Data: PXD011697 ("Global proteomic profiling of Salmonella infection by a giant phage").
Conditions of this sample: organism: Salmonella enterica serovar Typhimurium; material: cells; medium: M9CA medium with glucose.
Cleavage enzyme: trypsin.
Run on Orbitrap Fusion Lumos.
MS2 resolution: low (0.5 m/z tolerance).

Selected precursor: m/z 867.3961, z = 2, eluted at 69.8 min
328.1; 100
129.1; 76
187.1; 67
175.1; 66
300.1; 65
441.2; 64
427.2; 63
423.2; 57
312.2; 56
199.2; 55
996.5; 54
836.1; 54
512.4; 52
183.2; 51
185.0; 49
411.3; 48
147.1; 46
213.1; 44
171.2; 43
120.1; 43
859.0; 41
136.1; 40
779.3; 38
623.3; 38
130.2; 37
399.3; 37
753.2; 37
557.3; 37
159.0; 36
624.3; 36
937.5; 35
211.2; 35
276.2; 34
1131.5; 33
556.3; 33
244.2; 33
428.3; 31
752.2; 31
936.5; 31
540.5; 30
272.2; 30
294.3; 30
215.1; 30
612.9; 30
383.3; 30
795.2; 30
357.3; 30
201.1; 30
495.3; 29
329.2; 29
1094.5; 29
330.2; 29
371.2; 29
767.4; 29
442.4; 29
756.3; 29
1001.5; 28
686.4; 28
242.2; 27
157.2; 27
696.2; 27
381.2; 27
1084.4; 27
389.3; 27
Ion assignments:
147.1	y1 +K
276.2	y2 +E
423.2	y3 +M[Oxidation]
623.3	y5 +AE
752.2	y6 +E
936.5	y8 +AI
211.2	b2 +LP
441.2	b4 +DD
540.5	b5 +V
129.1	y1-H2O
183.2	a2
Sequence: LPDDVEEAIEAEM[Oxidation]EK, 99%
PTMs: oxidation on M13
Molecular formula: C72H116N16O31S
Theoretical neutral mass: 1732.7713 Da
Share of listed intensity explained: 19%
Bonds covered: 9 of 14
Order not shown by the fragments: L1-P2, A8-I9, A11-E12